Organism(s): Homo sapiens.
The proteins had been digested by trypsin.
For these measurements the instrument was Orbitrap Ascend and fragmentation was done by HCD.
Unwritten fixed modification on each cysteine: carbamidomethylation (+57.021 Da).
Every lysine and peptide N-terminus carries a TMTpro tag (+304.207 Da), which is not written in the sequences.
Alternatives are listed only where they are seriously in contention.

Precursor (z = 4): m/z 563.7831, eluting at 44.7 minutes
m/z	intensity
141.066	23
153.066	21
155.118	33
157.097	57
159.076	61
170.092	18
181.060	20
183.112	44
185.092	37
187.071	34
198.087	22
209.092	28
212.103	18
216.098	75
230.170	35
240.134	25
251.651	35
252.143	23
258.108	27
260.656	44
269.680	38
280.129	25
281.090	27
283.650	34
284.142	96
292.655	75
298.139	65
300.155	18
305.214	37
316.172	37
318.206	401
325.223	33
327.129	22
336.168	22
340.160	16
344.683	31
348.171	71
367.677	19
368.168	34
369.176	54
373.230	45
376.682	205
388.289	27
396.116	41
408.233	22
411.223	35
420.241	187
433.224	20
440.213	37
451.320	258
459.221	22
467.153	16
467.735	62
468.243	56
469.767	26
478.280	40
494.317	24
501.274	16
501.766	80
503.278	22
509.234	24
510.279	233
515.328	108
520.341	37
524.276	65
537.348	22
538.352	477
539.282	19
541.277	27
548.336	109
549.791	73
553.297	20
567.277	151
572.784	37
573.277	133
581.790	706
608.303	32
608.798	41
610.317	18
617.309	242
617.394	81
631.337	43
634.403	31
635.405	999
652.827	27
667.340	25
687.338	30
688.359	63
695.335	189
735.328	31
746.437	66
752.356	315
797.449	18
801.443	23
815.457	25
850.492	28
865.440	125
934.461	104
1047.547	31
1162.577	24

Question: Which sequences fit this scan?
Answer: DM[Oxidation]QGLS[Phospho]LDAASQPSK
Posterior probability: 99%

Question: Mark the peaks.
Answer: 141.07 internal AS-H2O; 157.10 internal PS-CO; 159.08 internal AS; 185.09 internal PS; 187.07 internal DA; 198.09 internal SQ-H2O; 216.10 internal SQ; 258.11 internal DAA; 269.68 y2^2; 281.09 internal LS[Phospho]; 300.16 internal LDA; 305.21 tag ion; 318.21 y3^2; 373.23 y4-H2O^2; 396.12 internal S[Phospho]LD; 420.24 b1; 451.32 y1; 467.15 internal S[Phospho]LDA; 503.28 b2-CH4SO; 520.34 y2-H2O; 538.35 y2; 567.28 b2; 617.39 y3-H2O; 631.34 b3-CH4SO; 635.41 y3; 667.34 a3; 688.36 b4-CH4SO; 695.34 b3; 735.33 b4-NH3; 746.44 y4-NH3; 752.36 b4; 801.44 b5-CH4SO; 850.49 y5; 865.44 b5; 934.46 b6-H3PO4; 1047.55 b7-H3PO4; 1162.58 b8-H3PO4

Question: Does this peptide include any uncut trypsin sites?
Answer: No, none.